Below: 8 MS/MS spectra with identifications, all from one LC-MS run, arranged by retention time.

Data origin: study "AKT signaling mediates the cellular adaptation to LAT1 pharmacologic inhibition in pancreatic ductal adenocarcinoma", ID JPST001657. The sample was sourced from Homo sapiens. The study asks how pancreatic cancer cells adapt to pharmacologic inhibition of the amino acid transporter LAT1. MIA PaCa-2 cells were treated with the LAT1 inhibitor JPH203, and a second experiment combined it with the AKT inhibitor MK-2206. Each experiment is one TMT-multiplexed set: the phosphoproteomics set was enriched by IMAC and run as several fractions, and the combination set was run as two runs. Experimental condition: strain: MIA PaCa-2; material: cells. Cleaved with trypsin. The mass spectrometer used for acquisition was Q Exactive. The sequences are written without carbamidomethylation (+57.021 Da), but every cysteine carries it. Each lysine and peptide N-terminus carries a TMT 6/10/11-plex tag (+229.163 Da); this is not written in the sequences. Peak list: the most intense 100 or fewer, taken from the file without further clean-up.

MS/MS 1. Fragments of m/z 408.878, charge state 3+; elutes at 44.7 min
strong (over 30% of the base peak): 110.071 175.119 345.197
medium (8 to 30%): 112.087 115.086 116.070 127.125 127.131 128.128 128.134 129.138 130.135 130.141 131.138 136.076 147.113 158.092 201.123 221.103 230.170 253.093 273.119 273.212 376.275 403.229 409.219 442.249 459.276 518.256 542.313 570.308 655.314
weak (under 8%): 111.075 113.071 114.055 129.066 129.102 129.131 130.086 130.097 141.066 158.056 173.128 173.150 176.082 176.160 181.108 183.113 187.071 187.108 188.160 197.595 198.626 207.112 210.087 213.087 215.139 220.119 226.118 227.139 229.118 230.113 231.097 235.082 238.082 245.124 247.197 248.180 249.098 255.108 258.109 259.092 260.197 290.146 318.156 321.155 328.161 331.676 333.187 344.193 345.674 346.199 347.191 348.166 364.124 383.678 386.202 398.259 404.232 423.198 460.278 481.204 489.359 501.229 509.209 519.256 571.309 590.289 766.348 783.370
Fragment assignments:
  175.119 y1 +R
  290.146 y2 +D
  403.229 y3 +L
  518.256 y4 +D
  655.314 y5 +H
  328.161 y5 2+
  783.370 y6 +Q
  345.197 b1 +D
  442.249 b2 +P
  570.308 b3 +Q
  158.092 y1-NH3
  273.119 y2-NH3
  386.202 y3-NH3
  501.229 y4-NH3
  766.348 y6-NH3
  383.678 y6-NH3 2+
  345.674 b4-NH3 2+
  542.313 a3
  201.123 internal DL-CO
  226.118 internal PQ
  229.118 internal DL
  253.093 internal HD
  481.204 internal HDLD
  110.071 immonium H
  112.087 immonium R-NH3
  230.170 intact tag
  127.125 tag reporter
  127.131 tag reporter
  128.128 tag reporter
  128.134 tag reporter
  129.131 tag reporter
  129.138 tag reporter
  130.135 tag reporter
  130.141 tag reporter
  131.138 tag reporter
  111.075 immonium H isotope
  346.199 b1 isotope
  404.232 y3 isotope
  519.256 y4 isotope
  571.309 b3 isotope
Putative peptide: DPQHDLDR
Assignment confidence: 99%
Lower-ranked matches: none
PTMs: only the fixed ones
Cleavages seen: 7 of 7
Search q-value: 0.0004
Order not shown by the fragments: none

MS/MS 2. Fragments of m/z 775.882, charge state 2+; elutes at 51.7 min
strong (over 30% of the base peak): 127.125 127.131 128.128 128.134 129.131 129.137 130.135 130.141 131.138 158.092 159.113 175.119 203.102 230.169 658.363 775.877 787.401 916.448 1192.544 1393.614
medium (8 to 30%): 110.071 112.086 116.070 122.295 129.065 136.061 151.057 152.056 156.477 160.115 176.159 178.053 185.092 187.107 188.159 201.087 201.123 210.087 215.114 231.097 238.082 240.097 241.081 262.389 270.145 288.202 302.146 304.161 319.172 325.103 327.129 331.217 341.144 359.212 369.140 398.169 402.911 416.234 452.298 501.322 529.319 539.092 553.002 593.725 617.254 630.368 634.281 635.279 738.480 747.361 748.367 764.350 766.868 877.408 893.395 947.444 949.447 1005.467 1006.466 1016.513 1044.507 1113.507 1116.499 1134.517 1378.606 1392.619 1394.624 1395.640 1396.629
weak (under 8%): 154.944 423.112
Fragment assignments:
  175.119 y1 +R
  319.172 y3 +SG
  764.350 y7
  893.395 y8 +E
  1192.544 y11 +GLE
  359.212 b1 +E
  416.234 b2 +G
  529.319 b3 +L
  658.363 b4 +E
  787.401 b5 +E
  916.448 b6 +E
  1044.507 b7 +Q
  158.092 y1-NH3
  215.114 y2-NH3
  302.146 y3-NH3
  331.217 a1
  501.322 a3
  630.368 a4
  1016.513 a7
  766.868 precursor-H2O 2+
  775.877 precursor 2+
  112.086 immonium R-NH3
  230.169 intact tag
  127.125 tag reporter
  127.131 tag reporter
  128.128 tag reporter
  128.134 tag reporter
  129.131 tag reporter
  129.137 tag reporter
  130.135 tag reporter
  130.141 tag reporter
  131.138 tag reporter
Putative peptide: EGLEEEQSTSGR
Assignment confidence: 99%
Lower-ranked matches: none
PTMs: only the fixed ones
Cleavages seen: 9 of 11
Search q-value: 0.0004
Source protein: ATP-binding cassette sub-family C member 10 (ABCC10, Q5T3U5)
Order not shown by the fragments: S8-T9, S10-G11

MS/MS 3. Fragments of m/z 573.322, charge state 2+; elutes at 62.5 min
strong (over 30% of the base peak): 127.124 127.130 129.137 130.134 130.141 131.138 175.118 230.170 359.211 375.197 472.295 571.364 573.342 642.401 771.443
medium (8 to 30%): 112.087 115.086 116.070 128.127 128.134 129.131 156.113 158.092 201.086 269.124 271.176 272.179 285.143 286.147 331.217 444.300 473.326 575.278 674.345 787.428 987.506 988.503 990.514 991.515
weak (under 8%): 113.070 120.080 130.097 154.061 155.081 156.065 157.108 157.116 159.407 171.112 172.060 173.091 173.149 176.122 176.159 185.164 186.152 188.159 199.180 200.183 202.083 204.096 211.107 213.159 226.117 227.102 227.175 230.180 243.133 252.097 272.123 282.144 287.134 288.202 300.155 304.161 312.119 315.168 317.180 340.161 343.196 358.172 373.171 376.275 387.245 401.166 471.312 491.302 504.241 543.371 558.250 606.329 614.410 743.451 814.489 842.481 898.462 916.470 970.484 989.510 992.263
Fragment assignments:
  175.118 y1 +R
  304.161 y2 +E
  375.197 y3 +A
  504.241 y4 +E
  575.278 y5 +A
  674.345 y6 +V
  787.428 y7 +I
  359.211 b1 +E
  472.295 b2 +I
  571.364 b3 +V
  642.401 b4 +A
  771.443 b5 +E
  842.481 b6 +A
  157.108 y1-H2O
  158.092 y1-NH3
  286.147 y2-H2O
  287.134 y2-NH3
  358.172 y3-NH3
  558.250 y5-NH3
  331.217 a1
  444.300 a2
  543.371 a3
  614.410 a4
  743.451 a5
  814.489 a6
  171.112 internal VA
  173.091 internal AE-CO
  185.164 internal IV-CO
  201.086 internal AE
  213.159 internal IV
  272.123 internal AEA
  282.144 internal VAE-H2O
  300.155 internal VAE
  401.166 internal AEAE
  112.087 immonium R-NH3
  230.170 intact tag
  127.124 tag reporter
  127.130 tag reporter
  128.127 tag reporter
  128.134 tag reporter
  129.131 tag reporter
  129.137 tag reporter
  130.134 tag reporter
  130.141 tag reporter
  131.138 tag reporter
  176.122 y1 isotope
Putative peptide: EIVAEAER
Assignment confidence: 99%
Lower-ranked matches: none
PTMs: only the fixed ones
Cleavages seen: 7 of 7
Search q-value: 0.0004
Source protein: Eukaryotic translation initiation factor 5 (EIF5, P55010)
Order not shown by the fragments: none

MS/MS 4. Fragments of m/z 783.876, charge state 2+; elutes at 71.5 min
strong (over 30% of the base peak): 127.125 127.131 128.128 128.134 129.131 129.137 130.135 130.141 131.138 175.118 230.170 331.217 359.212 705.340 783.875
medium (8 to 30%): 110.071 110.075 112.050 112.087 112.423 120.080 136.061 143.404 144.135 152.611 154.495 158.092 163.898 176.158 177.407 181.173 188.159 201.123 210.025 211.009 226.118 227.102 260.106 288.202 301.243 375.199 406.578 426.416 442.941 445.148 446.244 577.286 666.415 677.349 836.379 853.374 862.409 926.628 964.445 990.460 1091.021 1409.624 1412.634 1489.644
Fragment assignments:
  175.118 y1 +R
  375.199 y3 +AE
  862.409 y7
  990.460 y8 +Q
  359.212 b1 +E
  446.244 b2 +S
  577.286 b3 +M
  705.340 b4 +Q
  836.379 b5 +M
  964.445 b6 +Q
  158.092 y1-NH3
  331.217 a1
  677.349 a4
  783.875 precursor 2+
  260.106 internal MQ
  112.087 immonium R-NH3
  230.170 intact tag
  127.125 tag reporter
  127.131 tag reporter
  128.128 tag reporter
  128.134 tag reporter
  129.131 tag reporter
  129.137 tag reporter
  130.135 tag reporter
  130.141 tag reporter
  131.138 tag reporter
Putative peptide: ESMQMQVEAER
Assignment confidence: 99%
Lower-ranked matches: none
PTMs: only the fixed ones
Cleavages seen: 8 of 10
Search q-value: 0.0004
Source protein: Stomatin-like protein 2, mitochondrial (STOML2, Q9UJZ1)
Order not shown by the fragments: V7-E8, A9-E10

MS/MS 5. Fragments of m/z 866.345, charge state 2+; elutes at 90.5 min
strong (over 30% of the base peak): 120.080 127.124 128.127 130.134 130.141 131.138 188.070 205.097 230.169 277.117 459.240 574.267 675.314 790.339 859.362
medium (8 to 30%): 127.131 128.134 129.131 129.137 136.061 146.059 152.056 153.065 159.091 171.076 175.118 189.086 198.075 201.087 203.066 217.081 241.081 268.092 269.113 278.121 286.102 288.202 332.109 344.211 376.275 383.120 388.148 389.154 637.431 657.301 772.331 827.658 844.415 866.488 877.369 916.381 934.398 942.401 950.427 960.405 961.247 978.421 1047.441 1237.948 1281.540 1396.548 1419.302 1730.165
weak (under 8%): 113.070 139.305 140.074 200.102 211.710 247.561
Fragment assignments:
  205.097 y1 +W
  344.211 b1 +N
  459.240 b2 +D
  574.267 b3 +D
  675.314 b4 +T
  790.339 b5 +D
  877.369 b6 +S
  978.421 b7 +T
  1396.548 b11
  657.301 b4-H2O
  772.331 b5-H2O
  859.362 b6-H2O
  960.405 b7-H2O
  1047.441 b8-H2O
  950.427 a7
  332.109 internal DDT
  159.091 immonium W
  230.169 intact tag
  127.124 tag reporter
  127.131 tag reporter
  128.127 tag reporter
  128.134 tag reporter
  129.131 tag reporter
  129.137 tag reporter
  130.134 tag reporter
  130.141 tag reporter
  131.138 tag reporter
Putative peptide: NDDTDSTSTDDMW
Assignment confidence: 99%
Lower-ranked matches: none
PTMs: only the fixed ones
Cleavages seen: 9 of 12
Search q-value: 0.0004
Source protein: Protein phosphatase 1A (PPM1A, P35813)
Order not shown by the fragments: S8-D11

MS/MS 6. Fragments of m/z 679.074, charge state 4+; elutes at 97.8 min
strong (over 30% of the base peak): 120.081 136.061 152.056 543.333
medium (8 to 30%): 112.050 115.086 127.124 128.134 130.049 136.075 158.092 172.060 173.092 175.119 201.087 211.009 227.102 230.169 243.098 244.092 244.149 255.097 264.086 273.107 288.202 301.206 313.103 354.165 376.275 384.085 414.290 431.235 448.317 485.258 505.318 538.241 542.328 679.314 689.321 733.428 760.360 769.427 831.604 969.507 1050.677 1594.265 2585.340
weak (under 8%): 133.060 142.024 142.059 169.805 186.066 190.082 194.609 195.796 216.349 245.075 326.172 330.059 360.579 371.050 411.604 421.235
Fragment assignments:
  175.119 y1 +R
  431.235 y5
  689.321 y7 +EE
  760.360 y8 +A
  301.206 b1 +A
  414.290 b2 +L
  543.333 b3 +E
  769.427 b5 +PE
  969.507 b7 +AE
  158.092 y1-NH3
  230.169 intact tag
  127.124 tag reporter
  128.134 tag reporter
Putative peptide: ALEPEAEAEAEAGAGGEAAAEEGAAGR
Assignment confidence: 90%
Lower-ranked matches: none
PTMs: only the fixed ones
Cleavages seen: 9 of 26
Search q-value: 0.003
Source protein: Zinc finger protein 653 (ZNF653, Q96CK0)
Order not shown by the fragments: P4-E5, A6-E7, A8-A19, G23-G26

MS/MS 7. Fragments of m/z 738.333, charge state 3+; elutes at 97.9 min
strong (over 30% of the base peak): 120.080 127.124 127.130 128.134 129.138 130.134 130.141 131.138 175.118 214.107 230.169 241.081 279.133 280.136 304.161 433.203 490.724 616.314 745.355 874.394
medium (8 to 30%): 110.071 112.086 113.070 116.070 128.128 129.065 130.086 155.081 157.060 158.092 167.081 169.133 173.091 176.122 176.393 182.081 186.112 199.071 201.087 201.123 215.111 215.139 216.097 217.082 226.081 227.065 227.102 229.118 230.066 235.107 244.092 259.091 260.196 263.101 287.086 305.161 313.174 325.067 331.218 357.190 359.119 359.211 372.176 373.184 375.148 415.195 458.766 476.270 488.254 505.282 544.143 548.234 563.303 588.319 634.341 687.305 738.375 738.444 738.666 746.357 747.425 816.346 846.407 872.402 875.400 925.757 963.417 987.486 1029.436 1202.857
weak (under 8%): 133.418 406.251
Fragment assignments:
  175.118 y1 +R
  304.161 y2 +E
  433.203 y3 +E
  548.234 y4 +D
  490.724 y7 2+ +FER
  359.211 b1 +E
  488.254 b2 +E
  616.314 b3 +Q
  745.355 b4 +E
  874.394 b5 +E
  987.486 b6 +L
  158.092 y1-NH3
  415.195 y3-H2O
  687.305 y5-NH3
  816.346 y6-NH3
  963.417 y7-NH3
  331.218 a1
  588.319 a3
  846.407 a5
  235.107 internal DF-CO
  241.081 internal EE-H2O
  259.091 internal EE
  263.101 internal DF
  372.176 internal EEL
  112.086 immonium R-NH3
  120.080 immonium F
  230.169 intact tag
  127.124 tag reporter
  127.130 tag reporter
  128.128 tag reporter
  128.134 tag reporter
  129.138 tag reporter
  130.134 tag reporter
  130.141 tag reporter
  131.138 tag reporter
  176.122 y1 isotope
  305.161 y2 isotope
  746.357 b4 isotope
  875.400 b5 isotope
Putative peptide: EEQEELMDFERDEER
Assignment confidence: 99%
Lower-ranked matches: none
PTMs: only the fixed ones
Cleavages seen: 11 of 14
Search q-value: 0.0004
Source protein: U4/U6.U5 tri-snRNP-associated protein 1 (SART1, O43290)
Order not shown by the fragments: M7-D8, F9-R11

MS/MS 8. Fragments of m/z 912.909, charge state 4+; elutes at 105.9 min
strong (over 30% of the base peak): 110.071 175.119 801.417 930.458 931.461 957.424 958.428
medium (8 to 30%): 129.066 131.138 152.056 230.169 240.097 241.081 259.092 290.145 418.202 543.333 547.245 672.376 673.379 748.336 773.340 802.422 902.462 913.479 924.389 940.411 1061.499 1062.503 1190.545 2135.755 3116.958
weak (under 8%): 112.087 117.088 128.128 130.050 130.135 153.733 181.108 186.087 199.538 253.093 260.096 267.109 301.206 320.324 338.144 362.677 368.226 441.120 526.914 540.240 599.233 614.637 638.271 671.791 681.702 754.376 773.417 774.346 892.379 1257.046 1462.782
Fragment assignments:
  175.119 y1 +R
  290.145 y2 +D
  418.202 y3 +Q
  547.245 y4 +E
  773.340 y6 +PE
  957.424 y8 +PS
  301.206 b1 +A
  543.333 b3 +LE
  672.376 b4 +E
  801.417 b5 +E
  930.458 b6 +E
  1061.499 b7 +M
  1190.545 b8 +E
  773.417 a5
  902.462 a6
  186.087 internal GQ
  241.081 internal EE-H2O
  253.093 internal HD
  259.092 internal EE
  267.109 internal EH
  338.144 internal AEH
  599.233 internal PEEQD
  110.071 immonium H
  112.087 immonium R-NH3
  230.169 intact tag
  128.128 tag reporter
  130.135 tag reporter
  131.138 tag reporter
  673.379 b4 isotope
  774.346 y6 isotope
  802.422 b5 isotope
  931.461 b6 isotope
  958.428 y8 isotope
  1062.503 b7 isotope
Putative peptide: ALEEEEMEQVGQAEHLEEEHDPSPEEQDR
Assignment confidence: 90%
Lower-ranked matches: none
PTMs: only the fixed ones
Cleavages seen: 13 of 28
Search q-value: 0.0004
Source protein: Golgi integral membrane protein 4 (GOLIM4, O00461)
Order not shown by the fragments: L2-E3, Q9-D21, P22-S23, P24-E25